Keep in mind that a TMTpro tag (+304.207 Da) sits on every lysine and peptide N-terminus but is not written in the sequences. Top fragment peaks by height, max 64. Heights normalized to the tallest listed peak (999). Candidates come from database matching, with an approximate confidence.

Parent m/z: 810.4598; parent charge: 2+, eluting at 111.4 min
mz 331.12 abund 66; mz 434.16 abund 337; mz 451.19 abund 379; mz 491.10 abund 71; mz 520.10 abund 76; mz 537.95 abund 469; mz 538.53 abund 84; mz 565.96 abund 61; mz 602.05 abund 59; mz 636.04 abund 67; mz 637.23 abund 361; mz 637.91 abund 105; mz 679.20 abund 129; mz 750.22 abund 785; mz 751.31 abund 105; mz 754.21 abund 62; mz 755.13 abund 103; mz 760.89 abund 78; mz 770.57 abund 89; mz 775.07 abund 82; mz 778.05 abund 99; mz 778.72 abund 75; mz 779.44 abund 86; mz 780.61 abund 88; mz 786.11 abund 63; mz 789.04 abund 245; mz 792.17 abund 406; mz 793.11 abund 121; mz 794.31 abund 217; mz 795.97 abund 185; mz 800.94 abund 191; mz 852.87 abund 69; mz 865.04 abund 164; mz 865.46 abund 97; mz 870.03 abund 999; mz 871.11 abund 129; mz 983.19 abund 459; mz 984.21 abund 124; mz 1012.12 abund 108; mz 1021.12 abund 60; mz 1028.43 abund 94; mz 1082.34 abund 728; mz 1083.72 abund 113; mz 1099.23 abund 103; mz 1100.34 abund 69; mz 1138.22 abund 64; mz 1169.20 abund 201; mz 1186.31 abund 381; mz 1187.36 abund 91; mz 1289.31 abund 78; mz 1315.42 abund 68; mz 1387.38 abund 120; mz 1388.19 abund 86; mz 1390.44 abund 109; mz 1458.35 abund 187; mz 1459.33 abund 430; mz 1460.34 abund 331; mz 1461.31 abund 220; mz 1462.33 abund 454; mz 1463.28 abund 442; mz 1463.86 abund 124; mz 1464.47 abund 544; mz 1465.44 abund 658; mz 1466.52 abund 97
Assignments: y1 = 451.19; y2 = 537.95; y3 = 637.23; y4 = 750.22; y5 = 865.04; y6 = 1012.12; y7 = 1099.23; y8 = 1186.31; b1 = 434.16; b4 = 755.13; b5 = 870.03; b6 = 983.19; b7 = 1082.34; b8 = 1169.20; y2-18 = 520.10; y4 isotope = 751.31; b5 isotope = 871.11; b6 isotope = 984.21; y7 isotope = 1100.34; y8 isotope = 1187.36
Sequence: ESSFDIVSK 99%
Chemical formula: C60[13C]14H120N12[15N]4O23; Monoisotopic mass: 1618.9063 Da; Precursor error: -0.8 ppm; Matched intensity: 46%; Backbone bonds with an ion: 8 of 8; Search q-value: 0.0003; Neutral mass: 1618.905 Da; Order taken from the database: none

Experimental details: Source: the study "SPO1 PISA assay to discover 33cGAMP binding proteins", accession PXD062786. This sample is of Bacillus phage SPO1 origin. Experimental condition: material: phage-infected cell lysate; extract: soluble protein after heat treatment (PISA); multiplexed conditions: buffer control, 3′3′-cGAMP 200 µM, 3′3′-cGG 200 µM; heat gradient 48–58 °C. Protease for the digest: trypsin. Fragmentation by CID; spectra measured on Orbitrap Eclipse. Expect fragment mass errors of up to 0.5 m/z.